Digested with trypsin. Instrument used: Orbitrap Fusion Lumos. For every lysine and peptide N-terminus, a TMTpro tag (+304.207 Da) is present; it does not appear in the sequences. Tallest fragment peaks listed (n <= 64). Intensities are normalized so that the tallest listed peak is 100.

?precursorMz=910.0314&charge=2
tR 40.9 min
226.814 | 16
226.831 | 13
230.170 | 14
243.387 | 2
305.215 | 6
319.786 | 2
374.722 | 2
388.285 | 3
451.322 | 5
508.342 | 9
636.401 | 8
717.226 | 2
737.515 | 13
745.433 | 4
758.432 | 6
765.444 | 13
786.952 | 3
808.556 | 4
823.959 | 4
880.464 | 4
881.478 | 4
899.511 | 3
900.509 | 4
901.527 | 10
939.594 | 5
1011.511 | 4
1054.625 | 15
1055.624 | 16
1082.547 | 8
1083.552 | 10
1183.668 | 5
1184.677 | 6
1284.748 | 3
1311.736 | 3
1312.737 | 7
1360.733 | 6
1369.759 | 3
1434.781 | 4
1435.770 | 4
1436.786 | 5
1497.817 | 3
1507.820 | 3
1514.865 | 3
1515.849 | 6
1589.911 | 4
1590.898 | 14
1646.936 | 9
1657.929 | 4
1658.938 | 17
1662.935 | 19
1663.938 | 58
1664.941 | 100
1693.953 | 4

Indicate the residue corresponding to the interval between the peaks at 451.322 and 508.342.
The gap comes to 57.020. The residue that fits is glycine (G), residue mass 57.021.

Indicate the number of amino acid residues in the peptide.
The peptide has 8 residues.

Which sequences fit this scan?
KAMDEQGK
P(correct): 99%

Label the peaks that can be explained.
m/z 305.215: cleaved tag
m/z 451.322: y1
m/z 508.342: y2
m/z 636.401: y3
m/z 737.515: b1
m/z 765.444: y4
m/z 808.556: b2
m/z 880.464: y5
m/z 901.527: precursor-NH3++
m/z 939.594: b3
m/z 1011.511: y6
m/z 1054.625: b4
m/z 1055.624: b4 iso1
m/z 1082.547: y7
m/z 1083.552: y7 iso1
m/z 1183.668: b5
m/z 1184.677: b5 iso1
m/z 1311.736: b6

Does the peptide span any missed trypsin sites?
Missed sites: 1, after K1.

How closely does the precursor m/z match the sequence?
Using the theoretical m/z of 910.0318, one obtains an error of -0.5 ppm.